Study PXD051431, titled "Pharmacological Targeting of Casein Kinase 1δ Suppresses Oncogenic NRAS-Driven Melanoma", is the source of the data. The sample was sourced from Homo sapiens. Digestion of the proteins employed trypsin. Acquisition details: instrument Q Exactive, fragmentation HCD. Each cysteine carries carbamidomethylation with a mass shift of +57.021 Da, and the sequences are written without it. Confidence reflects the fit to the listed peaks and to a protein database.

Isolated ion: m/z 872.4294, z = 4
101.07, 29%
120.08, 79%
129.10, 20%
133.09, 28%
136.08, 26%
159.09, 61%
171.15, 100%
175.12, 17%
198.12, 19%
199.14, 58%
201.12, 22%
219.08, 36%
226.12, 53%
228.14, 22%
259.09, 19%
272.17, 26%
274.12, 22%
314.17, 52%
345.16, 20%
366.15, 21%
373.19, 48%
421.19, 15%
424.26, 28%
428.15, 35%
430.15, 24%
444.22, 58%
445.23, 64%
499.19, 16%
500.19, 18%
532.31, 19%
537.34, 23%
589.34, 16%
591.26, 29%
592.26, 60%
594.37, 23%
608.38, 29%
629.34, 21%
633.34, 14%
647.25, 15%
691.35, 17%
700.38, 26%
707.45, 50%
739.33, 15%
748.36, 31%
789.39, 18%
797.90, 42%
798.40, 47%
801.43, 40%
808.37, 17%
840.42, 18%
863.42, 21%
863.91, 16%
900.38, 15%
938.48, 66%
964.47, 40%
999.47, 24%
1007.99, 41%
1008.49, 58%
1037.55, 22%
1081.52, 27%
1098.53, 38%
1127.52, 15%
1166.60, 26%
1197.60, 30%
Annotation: 175.12 y1 +R; 272.17 y2 +P; 629.34 y5 +QTQ; 700.38 y6 +A; 801.43 y7 +T; 938.48 y8 +H; 1037.55 y9 +V; 1166.60 y10 +E; 633.34 y11++ +V; 748.36 y13++ +DD; 797.90 y14++ +V; 964.47 y16++ +WF; 1007.99 y17++ +S; 1081.52 y18++ +F; 199.14 b2 +VV; 314.17 b3 +D; 1098.53 b10; 1197.60 b11 +V; 789.39 y14-NH3++; 999.47 y17-NH3++; 171.15 a2; 198.12 internal-QP-CO; 201.12 internal-IS; 226.12 internal-QP; 228.14 internal-VQ; 274.12 internal-SW; 421.19 internal-FSW; 101.07 Q immonium; 120.08 F immonium; 159.09 W immonium; 798.40 y14++ iso1; 1008.49 y17++ iso1
Candidate: VVDISKDDPEVQFSWFVDDVEVHTAQTQPR (99%)
Elemental formula: C155H232N40O52 | Monoisotopic mass: 3485.6739 Da | Matched intensity: 58% | Peptide ends: one end was not made by the enzyme